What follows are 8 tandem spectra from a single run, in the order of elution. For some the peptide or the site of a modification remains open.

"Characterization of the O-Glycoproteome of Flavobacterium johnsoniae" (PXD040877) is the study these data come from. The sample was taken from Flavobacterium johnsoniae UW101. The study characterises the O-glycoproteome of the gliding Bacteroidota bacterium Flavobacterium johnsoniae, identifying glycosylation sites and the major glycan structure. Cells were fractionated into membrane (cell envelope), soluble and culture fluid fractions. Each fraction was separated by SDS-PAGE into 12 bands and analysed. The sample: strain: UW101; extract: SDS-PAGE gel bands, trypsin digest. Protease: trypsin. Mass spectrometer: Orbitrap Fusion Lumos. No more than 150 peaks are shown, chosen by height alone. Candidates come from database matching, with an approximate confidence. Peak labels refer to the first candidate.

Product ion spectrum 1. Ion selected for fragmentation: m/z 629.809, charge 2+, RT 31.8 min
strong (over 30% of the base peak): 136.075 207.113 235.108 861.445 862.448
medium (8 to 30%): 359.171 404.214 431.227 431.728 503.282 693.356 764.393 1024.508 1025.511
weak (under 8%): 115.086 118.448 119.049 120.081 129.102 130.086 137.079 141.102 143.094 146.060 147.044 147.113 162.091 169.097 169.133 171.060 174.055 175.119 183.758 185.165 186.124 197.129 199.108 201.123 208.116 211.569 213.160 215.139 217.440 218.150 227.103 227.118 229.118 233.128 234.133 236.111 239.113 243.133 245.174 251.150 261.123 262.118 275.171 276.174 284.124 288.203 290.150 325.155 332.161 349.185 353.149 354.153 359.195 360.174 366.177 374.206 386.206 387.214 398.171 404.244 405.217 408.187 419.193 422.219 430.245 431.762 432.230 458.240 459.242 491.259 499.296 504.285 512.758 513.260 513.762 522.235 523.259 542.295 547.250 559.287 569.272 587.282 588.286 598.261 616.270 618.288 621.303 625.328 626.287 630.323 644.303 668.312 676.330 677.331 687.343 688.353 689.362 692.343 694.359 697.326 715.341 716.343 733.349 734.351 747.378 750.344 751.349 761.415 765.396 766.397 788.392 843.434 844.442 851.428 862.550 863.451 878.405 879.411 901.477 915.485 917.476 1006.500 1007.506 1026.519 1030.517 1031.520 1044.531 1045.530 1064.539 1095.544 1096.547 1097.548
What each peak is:
- 147.113: y(1) +K
- 218.150: y(2) +A
- 275.171: y(3) +G
- 404.214: y(4) +E
- 503.282: y(5) +V
- 693.356: y(6) +W[Trp->Kynurenin]
- 764.393: y(7) +A
- 861.445: y(8) +P
- 431.227: y(8)++
- 1024.508: y(9) +Y
- 512.758: y(9)++
- 1095.544: y(10) +A
- 235.108: b(2) +YA
- 398.171: b(3) +Y
- 129.102: y(1)-H2O
- 130.086: y(1)-NH3
- 201.123: y(2)-NH3
- 386.206: y(4)-H2O
- 676.330: y(6)-NH3
- 843.434: y(8)-H2O
- 422.219: y(8)-H2O++
- 1006.500: y(9)-H2O
- 207.113: a(2)
- 141.102: internal-PA-CO
- 169.097: internal-PA
- 229.118: internal-VE
- 233.128: internal-YP-CO
- 261.123: internal-YP
- 262.118: internal-AW[Trp->Kynurenin]
- 290.150: internal-W[Trp->Kynurenin]V
- 332.161: internal-AYP
- 359.171: internal-PAW[Trp->Kynurenin]
- 419.193: internal-W[Trp->Kynurenin]VE
- 458.240: internal-PAW[Trp->Kynurenin]V
- 522.235: internal-YPAW[Trp->Kynurenin]
- 587.282: internal-PAW[Trp->Kynurenin]VE
- 644.303: internal-PAW[Trp->Kynurenin]VEG
- 136.075: imm Y
- 137.079: imm Y isotope
- 208.116: a(2) isotope
- 234.133: internal-YP-CO isotope
- 236.111: b(2) isotope
- 276.174: y(3) isotope
- 360.174: internal-PAW[Trp->Kynurenin] isotope
- 405.217: y(4) isotope
- 431.728: y(8)++ isotope
- 432.230: y(8)++ 2nd isotope
- 459.242: internal-PAW[Trp->Kynurenin]V isotope
- 504.285: y(5) isotope
- 513.260: y(9)++ isotope
- 513.762: y(9)++ 2nd isotope
- 588.286: internal-PAW[Trp->Kynurenin]VE isotope
- 677.331: y(6)-NH3 isotope
- 694.359: y(6) isotope
- 765.396: y(7) isotope
- 766.397: y(7) 2nd isotope
- 844.442: y(8)-H2O isotope
- 862.448: y(8) isotope
- 863.451: y(8) 2nd isotope
- 1007.506: y(9)-H2O isotope
- 1025.511: y(9) isotope
- 1026.519: y(9) 2nd isotope
- 1096.547: y(10) isotope
- 1097.548: y(10) 2nd isotope
Best match: YAYPAW[Trp->Kynurenin]VEGAK
Match probability: 90%

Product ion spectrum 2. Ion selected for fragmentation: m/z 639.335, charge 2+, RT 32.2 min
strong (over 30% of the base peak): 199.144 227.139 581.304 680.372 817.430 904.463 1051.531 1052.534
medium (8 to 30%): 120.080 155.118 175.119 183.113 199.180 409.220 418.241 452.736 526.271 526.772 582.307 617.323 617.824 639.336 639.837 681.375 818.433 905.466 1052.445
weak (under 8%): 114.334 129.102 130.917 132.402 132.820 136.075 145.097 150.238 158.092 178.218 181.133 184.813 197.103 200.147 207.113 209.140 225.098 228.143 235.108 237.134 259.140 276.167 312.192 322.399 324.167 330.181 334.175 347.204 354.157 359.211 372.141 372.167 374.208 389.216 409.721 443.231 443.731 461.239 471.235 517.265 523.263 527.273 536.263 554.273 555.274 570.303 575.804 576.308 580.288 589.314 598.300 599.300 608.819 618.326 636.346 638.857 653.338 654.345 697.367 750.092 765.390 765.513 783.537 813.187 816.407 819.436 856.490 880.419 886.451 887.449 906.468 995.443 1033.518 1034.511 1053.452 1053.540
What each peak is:
- 175.119: y(1) +R
- 276.167: y(2) +T
- 347.204: y(3) +A
- 418.241: y(4) +A
- 581.304: y(5) +Y
- 680.372: y(6) +V
- 817.430: y(7) +H
- 409.220: y(7)++
- 904.463: y(8) +S
- 452.736: y(8)++
- 1051.531: y(9) +F
- 526.271: y(9)++
- 575.804: y(10)++ +V
- 227.139: b(2) +[Delta:H(2)C(2)]-TV
- 374.208: b(3) +F
- 461.239: b(4) +S
- 598.300: b(5) +H
- 697.367: b(6) +V
- 158.092: y(1)-NH3
- 259.140: y(2)-NH3
- 330.181: y(3)-NH3
- 886.451: y(8)-H2O
- 1033.518: y(9)-H2O
- 1034.511: y(9)-NH3
- 517.265: y(9)-H2O++
- 443.231: b(4)-H2O
- 580.288: b(5)-H2O
- 199.144: a(2)
- 570.303: a(5)
- 639.336: precursor++
- 197.103: internal-SH-CO
- 207.113: internal-FS-CO
- 209.140: internal-HV-CO
- 225.098: internal-SH
- 235.108: internal-FS
- 237.134: internal-HV
- 324.167: internal-SHV
- 334.175: internal-VFS
- 354.157: internal-FSH-H2O
- 372.167: internal-FSH
- 471.235: internal-VFSH
- 120.080: imm F
- 136.075: imm Y
- 200.147: a(2) isotope
- 228.143: b(2) isotope
- 409.721: y(7)++ isotope
- 526.772: y(9)++ isotope
- 527.273: y(9)++ 2nd isotope
- 576.308: y(10)++ isotope
- 582.307: y(5) isotope
- 599.300: b(5) isotope
- 639.837: precursor++ isotope
- 681.375: y(6) isotope
- 818.433: y(7) isotope
- 819.436: y(7) 2nd isotope
- 887.449: y(8)-H2O isotope
- 905.466: y(8) isotope
- 906.468: y(8) 2nd isotope
- 1052.534: y(9) isotope
- 1053.540: y(9) 2nd isotope
Best match: [Delta:H(2)C(2)]-TVFSHVYAATR
Match probability: 85%

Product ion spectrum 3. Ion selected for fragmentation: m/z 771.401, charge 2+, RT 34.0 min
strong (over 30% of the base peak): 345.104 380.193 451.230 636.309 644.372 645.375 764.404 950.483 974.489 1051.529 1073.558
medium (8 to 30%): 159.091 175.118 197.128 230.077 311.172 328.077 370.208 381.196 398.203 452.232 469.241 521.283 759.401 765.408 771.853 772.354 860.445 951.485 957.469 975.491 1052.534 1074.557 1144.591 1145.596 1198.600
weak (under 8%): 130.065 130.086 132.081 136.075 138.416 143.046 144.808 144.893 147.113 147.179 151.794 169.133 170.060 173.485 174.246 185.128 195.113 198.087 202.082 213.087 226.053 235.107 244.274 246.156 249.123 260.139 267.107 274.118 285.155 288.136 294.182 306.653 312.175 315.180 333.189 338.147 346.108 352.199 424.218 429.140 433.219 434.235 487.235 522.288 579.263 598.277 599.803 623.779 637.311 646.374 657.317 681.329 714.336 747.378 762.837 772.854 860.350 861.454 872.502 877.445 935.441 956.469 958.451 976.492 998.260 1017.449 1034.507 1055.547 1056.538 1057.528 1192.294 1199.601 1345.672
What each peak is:
- 175.118: y(1) +R
- 246.156: y(2) +A
- 333.189: y(3) +S
- 434.235: y(4) +T
- 644.372: y(6) +PL
- 759.401: y(7) +D
- 860.445: y(8) +T
- 974.489: y(9) +N
- 1073.558: y(10) +V
- 1144.591: y(11) +A
- 1345.672: y(13) +NS
- 197.128: b(2) +[Delta:H(2)C(2)]-IG
- 311.172: b(3) +N
- 398.203: b(4) +S
- 469.241: b(5) +A
- 315.180: y(3)-H2O
- 957.469: y(9)-NH3
- 1055.547: y(10)-H2O
- 1056.538: y(10)-NH3
- 380.193: b(4)-H2O
- 451.230: b(5)-H2O
- 169.133: a(2)
- 370.208: a(4)
- 202.082: internal-NS
- 213.087: internal-DP
- 285.155: internal-AVN
- 312.175: b(3) isotope
- 381.196: b(4)-H2O isotope
- 452.232: b(5)-H2O isotope
- 645.375: y(6) isotope
- 646.374: y(6) 2nd isotope
- 861.454: y(8) isotope
- 975.491: y(9) isotope
- 976.492: y(9) 2nd isotope
- 1074.557: y(10) isotope
- 1145.596: y(11) isotope
Best match: [Delta:H(2)C(2)]-IGNSAVNTDPLTSAR
Match probability: 85%

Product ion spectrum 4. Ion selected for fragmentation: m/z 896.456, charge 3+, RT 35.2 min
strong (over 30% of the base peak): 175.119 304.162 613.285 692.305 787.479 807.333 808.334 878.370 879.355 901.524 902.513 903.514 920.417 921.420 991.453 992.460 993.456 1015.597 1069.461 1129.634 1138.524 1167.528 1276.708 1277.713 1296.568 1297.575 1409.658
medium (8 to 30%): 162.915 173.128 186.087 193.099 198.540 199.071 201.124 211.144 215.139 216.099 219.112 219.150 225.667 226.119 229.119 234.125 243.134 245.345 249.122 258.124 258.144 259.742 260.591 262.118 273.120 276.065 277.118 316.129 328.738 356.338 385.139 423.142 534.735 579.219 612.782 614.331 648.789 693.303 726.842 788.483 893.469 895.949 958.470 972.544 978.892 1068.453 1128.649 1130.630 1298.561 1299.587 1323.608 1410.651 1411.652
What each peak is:
- 175.119: y(1) +R
- 787.479: y(7)
- 902.513: y(8) +N[Deamidated]
- 1015.597: y(9) +I
- 1129.634: y(10) +N
- 1276.708: y(11) +F
- 243.134: b(2) +IE
- 1068.453: b(10)
- 534.735: b(10)++
- 1167.528: b(11) +V
- 1296.568: b(12) +E
- 648.789: b(12)++
- 1409.658: b(13) +I
- 893.469: y(16)-H2O++
- 215.139: a(2)
- 273.120: internal-GQS
- 788.483: y(7) isotope
- 903.514: y(8) isotope
- 1069.461: b(10) isotope
- 1130.630: y(10) isotope
- 1277.713: y(11) isotope
- 1297.575: b(12) isotope
- 1410.651: b(13) isotope
- 1411.652: b(13) 2nd isotope
Best match: IETNHEGTADVEIFNIN[Deamidated]GQSVLKR picked at isotope +2
Match probability: 90%

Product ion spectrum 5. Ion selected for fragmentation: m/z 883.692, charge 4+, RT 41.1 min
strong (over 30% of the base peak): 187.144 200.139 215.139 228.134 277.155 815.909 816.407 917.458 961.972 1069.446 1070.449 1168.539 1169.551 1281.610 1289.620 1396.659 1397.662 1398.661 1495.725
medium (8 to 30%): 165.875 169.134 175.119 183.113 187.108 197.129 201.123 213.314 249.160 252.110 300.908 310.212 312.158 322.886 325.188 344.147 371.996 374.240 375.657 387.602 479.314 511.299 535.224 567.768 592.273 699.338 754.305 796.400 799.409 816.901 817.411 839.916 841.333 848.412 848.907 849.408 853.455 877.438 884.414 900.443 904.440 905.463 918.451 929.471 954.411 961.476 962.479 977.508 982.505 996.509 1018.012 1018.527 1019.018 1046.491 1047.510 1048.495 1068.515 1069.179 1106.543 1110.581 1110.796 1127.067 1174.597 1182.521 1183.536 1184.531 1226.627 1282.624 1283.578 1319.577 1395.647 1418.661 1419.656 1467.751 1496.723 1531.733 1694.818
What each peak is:
- 374.240: y(3) +NLK
- 511.299: y(4) +H
- 917.458: y(8)
- 1046.491: y(9) +E
- 1174.597: y(10) +K
- 1289.620: y(11) +D
- 1418.661: y(12) +E
- 1531.733: y(13) +L
- 1694.818: y(14) +Y
- 904.440: y(15)++ +I
- 961.476: y(16)++ +N
- 1018.012: y(17)++ +L
- 215.139: b(2) +LT
- 996.509: b(9)
- 1168.539: b(11) +GD
- 1281.610: b(12) +L
- 1396.659: b(13) +D
- 1495.725: b(14) +V
- 905.463: b(24)+++
- 853.455: y(8)-CH4SO
- 1467.751: y(13)-CH4SO
- 929.471: y(16)-CH4SO++
- 197.129: b(2)-H2O
- 310.212: b(3)-H2O
- 187.144: a(2)
- 344.147: internal-DLD
- 961.972: y(16)++ isotope
- 962.479: y(16)++ 2nd isotope
- 1169.551: b(11) isotope
- 1282.624: b(12) isotope
- 1397.662: b(13) isotope
- 1398.661: b(13) 2nd isotope
- 1419.656: y(12) isotope
- 1496.723: b(14) isotope
Best match: LTISIDHTDGDLDVLNIYLEDKETGTM[Oxidation]HNLK picked at isotope +2
Match probability: 98%

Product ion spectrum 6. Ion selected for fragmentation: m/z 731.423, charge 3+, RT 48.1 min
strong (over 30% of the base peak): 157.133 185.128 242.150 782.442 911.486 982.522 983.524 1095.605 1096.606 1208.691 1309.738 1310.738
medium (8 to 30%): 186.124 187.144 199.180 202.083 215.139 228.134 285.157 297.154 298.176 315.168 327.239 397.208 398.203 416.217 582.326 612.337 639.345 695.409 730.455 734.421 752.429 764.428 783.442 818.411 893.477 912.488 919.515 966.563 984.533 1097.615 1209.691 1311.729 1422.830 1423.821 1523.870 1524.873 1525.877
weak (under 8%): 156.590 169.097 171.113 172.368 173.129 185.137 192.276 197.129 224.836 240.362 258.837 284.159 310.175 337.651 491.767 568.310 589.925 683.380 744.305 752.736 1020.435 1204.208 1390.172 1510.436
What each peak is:
- 310.175: y(2) +YK
- 397.208: y(3) +S
- 582.326: y(4) +K[Carbamidomethyl]
- 695.409: y(5) +L
- 782.442: y(6) +S
- 911.486: y(7) +E
- 982.522: y(8) +A
- 491.767: y(8)++
- 1095.605: y(9) +L
- 1208.691: y(10) +L
- 1309.738: y(11) +T
- 1422.830: y(12) +I
- 1523.870: y(13) +T
- 919.515: y(16)++ +NSL
- 185.128: b(2) +LA
- 242.150: b(3) +G
- 764.428: y(6)-H2O
- 893.477: y(7)-H2O
- 752.429: b(8)-H2O
- 966.563: b(10)-H2O
- 157.133: a(2)
- 171.113: internal-GI
- 187.144: internal-LT-CO
- 197.129: internal-LT-H2O
- 202.083: internal-NS
- 215.139: internal-LT
- 228.134: internal-IN
- 285.157: internal-GIN
- 297.154: internal-INS-H2O
- 315.168: internal-INS
- 416.217: internal-NSLT
- 783.442: y(6) isotope
- 912.488: y(7) isotope
- 983.524: y(8) isotope
- 984.533: y(8) 2nd isotope
- 1096.606: y(9) isotope
- 1097.615: y(9) 2nd isotope
- 1209.691: y(10) isotope
- 1310.738: y(11) isotope
- 1423.821: y(12) isotope
- 1524.873: y(13) isotope
- 1525.877: y(13) 2nd isotope
Best match: LAGINSLTITLLAESLK[Carbamidomethyl]SYK
Match probability: 90%

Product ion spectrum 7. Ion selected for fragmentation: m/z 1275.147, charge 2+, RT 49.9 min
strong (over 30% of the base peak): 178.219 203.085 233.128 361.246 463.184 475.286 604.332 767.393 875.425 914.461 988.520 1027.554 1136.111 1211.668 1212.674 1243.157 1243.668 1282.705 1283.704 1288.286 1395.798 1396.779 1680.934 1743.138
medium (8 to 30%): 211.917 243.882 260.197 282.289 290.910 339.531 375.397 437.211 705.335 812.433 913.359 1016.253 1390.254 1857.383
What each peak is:
- 260.197: y(2) +LK
- 361.246: y(3) +T
- 475.286: y(4) +N
- 604.332: y(5) +E
- 767.393: y(6) +Y
- 914.461: y(7) +F
- 1027.554: y(8) +L
- 1211.668: y(10) +AI
- 1282.705: y(11) +A
- 1395.798: y(12) +I
- 463.184: internal-PYSD
- 1212.674: y(10) isotope
- 1283.704: y(11) isotope
Best match: M[Oxidation]MPYSDKGNLIAAILFYENTLK picked at isotope +1
Match probability: 75%
Other contenders: MM[Oxidation]PYSDKGNLIAAILFYENTLK picked at isotope +1, probability 5%; M[Oxidation]MPYSDKGN[Deamidated]LIAAILFYENTLK, probability 5%

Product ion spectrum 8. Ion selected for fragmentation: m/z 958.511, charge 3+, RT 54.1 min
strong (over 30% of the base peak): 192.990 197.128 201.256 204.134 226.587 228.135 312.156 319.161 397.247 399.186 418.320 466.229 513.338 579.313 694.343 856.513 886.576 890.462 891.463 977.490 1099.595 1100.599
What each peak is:
- 204.134: y(2) +GK
- 319.161: y(3) +N[Deamidated]
- 466.229: y(4) +F
- 579.313: y(5) +I
- 694.343: y(6) +D
- 890.462: y(8) +PV
- 977.490: y(9) +S
- 513.338: b(5)
- 856.513: b(8) +ETI
- 1099.595: b(10) +EN
- 197.128: internal-PV
- 228.135: internal-NL
- 312.156: internal-PVD
- 399.186: internal-SPVD
- 891.463: y(8) isotope
- 1100.599: b(10) isotope
Best match: KLSALETIENLTNLLNESPVDIFN[Deamidated]GK
Match probability: 90%